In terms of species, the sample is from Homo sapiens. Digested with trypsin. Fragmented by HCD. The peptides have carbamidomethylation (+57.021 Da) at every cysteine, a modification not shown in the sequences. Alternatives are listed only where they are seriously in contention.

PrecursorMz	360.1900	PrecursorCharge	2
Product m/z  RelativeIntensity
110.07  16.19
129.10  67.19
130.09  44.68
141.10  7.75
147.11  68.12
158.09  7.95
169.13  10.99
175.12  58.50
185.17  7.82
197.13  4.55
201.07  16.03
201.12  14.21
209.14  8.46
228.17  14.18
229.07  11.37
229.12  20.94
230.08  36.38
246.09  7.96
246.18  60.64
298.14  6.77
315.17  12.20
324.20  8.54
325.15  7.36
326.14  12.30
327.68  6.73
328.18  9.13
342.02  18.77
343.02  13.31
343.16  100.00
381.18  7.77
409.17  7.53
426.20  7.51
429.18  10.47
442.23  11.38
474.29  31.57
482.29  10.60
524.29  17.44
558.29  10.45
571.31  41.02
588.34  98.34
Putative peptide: MNDIVK - 0.90
Formula: C30H54N8O10S
Intensity explained: 60%
Backbone bonds with an ion: 4 of 5
Fragment annotation: y1-H2O 129.10; y1-NH3 130.09; y1 147.11; y2-H2O 228.17; b2-NH3 229.07; b2 246.09; y2 246.18; NDI internal 343.16; NDIV internal 442.23; y4 474.29; y5-NH3 571.31; y5 588.34